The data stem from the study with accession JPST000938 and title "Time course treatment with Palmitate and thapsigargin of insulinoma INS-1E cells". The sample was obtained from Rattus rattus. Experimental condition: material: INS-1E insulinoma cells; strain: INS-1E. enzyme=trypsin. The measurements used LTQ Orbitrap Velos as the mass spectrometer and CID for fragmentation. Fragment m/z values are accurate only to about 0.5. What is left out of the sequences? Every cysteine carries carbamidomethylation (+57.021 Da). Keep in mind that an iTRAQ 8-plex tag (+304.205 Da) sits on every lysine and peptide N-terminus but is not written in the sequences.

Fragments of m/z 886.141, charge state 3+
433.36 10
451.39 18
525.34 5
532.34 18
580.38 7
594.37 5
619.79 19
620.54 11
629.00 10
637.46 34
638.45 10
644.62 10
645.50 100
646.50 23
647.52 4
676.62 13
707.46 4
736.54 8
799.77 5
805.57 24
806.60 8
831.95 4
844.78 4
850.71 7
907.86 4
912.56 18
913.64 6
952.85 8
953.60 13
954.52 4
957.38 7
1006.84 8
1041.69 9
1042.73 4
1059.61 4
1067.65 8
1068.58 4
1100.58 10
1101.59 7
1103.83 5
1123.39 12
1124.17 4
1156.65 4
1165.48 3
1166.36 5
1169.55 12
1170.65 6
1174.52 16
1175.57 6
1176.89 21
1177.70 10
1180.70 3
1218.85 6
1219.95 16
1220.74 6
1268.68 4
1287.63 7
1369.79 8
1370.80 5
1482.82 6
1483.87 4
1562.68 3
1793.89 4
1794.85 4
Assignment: QVIPGLEQSLLDM(+31.99)CVGEK 0.90
Mods: dioxidation on M13 | Elemental formula: C100[13C]14H194N28[15N]2O37S2 | Bonds covered: 13 of 17 | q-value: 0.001 | Source protein: peptidylprolyl isomerase (Fkbp11, A6KCA2) | Residues: 91-108
Peak identities: 433.36: b(1) | 451.39: y(1) | 532.34: b(2) | 580.38: y(2) | 629.00: b(9)++ | 637.46: y(3) | 638.45: y(3) isotope | 644.62: y(8)++ | 645.50: b(3) | 646.50: b(3) isotope | 676.62: b(10)-H2O++ | 736.54: y(4) | 912.56: b(6) | 913.64: b(6) isotope | 1006.84: y(15)++ | 1041.69: b(7) | 1042.73: b(7) isotope | 1059.61: y(6) | 1156.65: y(7)-H2O | 1174.52: y(7) | 1175.57: y(7) isotope | 1287.63: y(8) | 1369.79: b(10) | 1370.80: b(10) isotope | 1482.82: b(11) | 1483.87: b(11) isotope